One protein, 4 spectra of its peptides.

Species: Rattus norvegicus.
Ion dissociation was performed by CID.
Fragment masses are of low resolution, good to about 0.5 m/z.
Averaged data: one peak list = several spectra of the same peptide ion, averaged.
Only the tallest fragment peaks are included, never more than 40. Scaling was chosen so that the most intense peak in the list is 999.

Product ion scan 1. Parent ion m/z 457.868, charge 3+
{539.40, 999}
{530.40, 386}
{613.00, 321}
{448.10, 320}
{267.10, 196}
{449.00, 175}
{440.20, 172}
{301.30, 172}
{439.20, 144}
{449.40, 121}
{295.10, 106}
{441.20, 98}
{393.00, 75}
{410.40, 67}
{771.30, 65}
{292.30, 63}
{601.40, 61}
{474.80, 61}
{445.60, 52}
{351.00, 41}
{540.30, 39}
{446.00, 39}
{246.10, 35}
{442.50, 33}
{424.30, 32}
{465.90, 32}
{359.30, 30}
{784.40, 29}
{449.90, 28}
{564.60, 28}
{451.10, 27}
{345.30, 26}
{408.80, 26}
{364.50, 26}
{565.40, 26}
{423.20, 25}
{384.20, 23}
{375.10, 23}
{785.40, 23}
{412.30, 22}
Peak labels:
601.40	y5
301.30	y5^2+
410.40	y7^2+
474.80	y8^2+
539.40	y9^2+
613.00	y10^2+
295.10	b2
424.30	b3
771.30	b6
530.40	y9-18^2+
267.10	a2
Proposed peptide: FFEECDPNKDK (99%)

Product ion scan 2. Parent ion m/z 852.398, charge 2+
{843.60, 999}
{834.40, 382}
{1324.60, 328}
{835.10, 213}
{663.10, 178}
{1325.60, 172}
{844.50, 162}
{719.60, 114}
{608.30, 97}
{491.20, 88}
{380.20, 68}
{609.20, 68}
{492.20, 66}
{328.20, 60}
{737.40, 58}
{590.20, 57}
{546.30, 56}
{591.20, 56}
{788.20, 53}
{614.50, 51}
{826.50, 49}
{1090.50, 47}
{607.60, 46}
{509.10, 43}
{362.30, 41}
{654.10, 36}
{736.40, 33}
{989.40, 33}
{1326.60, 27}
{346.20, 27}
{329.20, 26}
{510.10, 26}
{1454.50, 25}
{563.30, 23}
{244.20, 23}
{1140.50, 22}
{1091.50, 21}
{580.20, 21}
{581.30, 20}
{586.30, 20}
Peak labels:
546.30	y5
989.40	y8
1090.50	y9
1324.60	y11
663.10	y11^2+
719.60	y12^2+
380.20	b3
608.30	b10^2+
362.30	b3-18
826.50	b7-18
1140.50	b9-18
586.30	a5
843.60	precursor-18^2+
1091.50	y9 isotope
Proposed peptide: EHLPHTEWQGQEGR (99%)

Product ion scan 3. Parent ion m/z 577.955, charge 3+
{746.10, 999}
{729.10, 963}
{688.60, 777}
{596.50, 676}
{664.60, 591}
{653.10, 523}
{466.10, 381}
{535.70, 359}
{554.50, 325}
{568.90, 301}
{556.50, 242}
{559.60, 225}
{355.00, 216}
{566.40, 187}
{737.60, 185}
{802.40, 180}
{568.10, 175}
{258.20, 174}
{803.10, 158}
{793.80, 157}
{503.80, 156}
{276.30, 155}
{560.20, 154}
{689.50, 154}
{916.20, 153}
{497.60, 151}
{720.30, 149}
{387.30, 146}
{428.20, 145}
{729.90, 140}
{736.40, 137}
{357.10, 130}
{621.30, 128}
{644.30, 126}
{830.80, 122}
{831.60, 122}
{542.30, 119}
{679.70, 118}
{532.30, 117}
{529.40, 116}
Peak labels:
276.30	y2
621.30	y5
736.40	y6
568.10	y9^2+
596.50	y10^2+
653.10	y11^2+
688.60	y12^2+
746.10	y13^2+
802.40	y14^2+
535.70	y14^3+
830.80	y15^2+
554.50	y15^3+
357.10	b4
428.20	b5
556.50	b11^2+
664.60	b13^2+
729.10	b14^2+
258.20	y2-18
Proposed peptide: AGLDAIGNRKDTDEEK (99%)

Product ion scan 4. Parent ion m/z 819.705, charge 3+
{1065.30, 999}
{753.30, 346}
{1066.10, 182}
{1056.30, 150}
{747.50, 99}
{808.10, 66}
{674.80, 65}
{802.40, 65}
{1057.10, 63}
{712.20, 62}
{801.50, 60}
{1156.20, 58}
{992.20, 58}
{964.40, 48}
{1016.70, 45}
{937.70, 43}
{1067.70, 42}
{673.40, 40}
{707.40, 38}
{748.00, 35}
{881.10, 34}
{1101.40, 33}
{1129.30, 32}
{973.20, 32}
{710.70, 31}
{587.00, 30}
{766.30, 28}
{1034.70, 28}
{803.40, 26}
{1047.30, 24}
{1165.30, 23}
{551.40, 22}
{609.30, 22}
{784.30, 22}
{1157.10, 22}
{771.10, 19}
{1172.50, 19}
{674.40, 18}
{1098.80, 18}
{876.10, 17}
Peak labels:
964.40	y8
1101.40	y9
1172.50	y10
1065.30	y19^2+
753.30	y20^3+
747.50	b14^2+
1156.20	b21^2+
1056.30	y19-18^2+ or y19-17^2+
Proposed peptide: AEKPSALNSEEEAHEQSTEQDK (99%)

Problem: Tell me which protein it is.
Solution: SPARC-like protein 1 (Sparcl1, P24054).

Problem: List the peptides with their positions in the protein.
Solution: AEKPSALNSEEEAHEQSTEQDK (60-81), EHLPHTEWQGQEGR (272-285), AGLDAIGNRKDTDEEK (286-301), FFEECDPNKDK (600-610).

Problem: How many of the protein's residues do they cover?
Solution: Covered: 63 of 634 residues = 10%.